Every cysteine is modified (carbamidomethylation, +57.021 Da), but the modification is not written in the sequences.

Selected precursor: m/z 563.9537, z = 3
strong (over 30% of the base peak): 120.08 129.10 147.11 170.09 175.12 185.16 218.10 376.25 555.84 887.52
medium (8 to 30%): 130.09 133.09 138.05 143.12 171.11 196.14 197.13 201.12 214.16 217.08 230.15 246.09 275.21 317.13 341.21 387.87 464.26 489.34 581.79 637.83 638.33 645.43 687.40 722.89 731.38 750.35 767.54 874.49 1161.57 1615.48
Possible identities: {"NMAVLDGDNDGVITKK": "confident"}
Molecular formula: C70H120N20O26S | Calculated monoisotopic mass: 1688.8403 Da | Mass error: -0.6 ppm | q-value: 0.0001 | Protein: JmjC domain-containing protein (TRIADDRAFT_57484, B3RZK0) | Position in protein: 462-477 | Observed mass: 1688.839 Da | Residues the ladder does not order: N1-M2, D6-D8, N9-D10, G11-V12
Peaks accounted for: y1+ (147.11), y2+ (275.21), y3+ (376.25), y4+ (489.34), y6+ (645.43), y8+ (874.49), y11+ (1161.57), y12++ (637.83), y14++ (722.89), b2+ (246.09), b3+ (317.13), y1-H2O+ (129.10), y1-NH3+ (130.09), a2+ (218.10), y12++ 13C (638.33)

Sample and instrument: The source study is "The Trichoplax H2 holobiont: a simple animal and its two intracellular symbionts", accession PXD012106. Sample organism: Trichoplax sp. H2. Metaproteomics of whole Trichoplax H2 animals hosting two intracellular bacterial symbionts. Pooled samples of 10 or 30 individuals were analysed to characterise symbiont physiology. No experimental contrast between conditions is designed. Sample conditions: material: whole animals. Enzyme used for proteolysis: trypsin. Instrument: Q Exactive, HCD.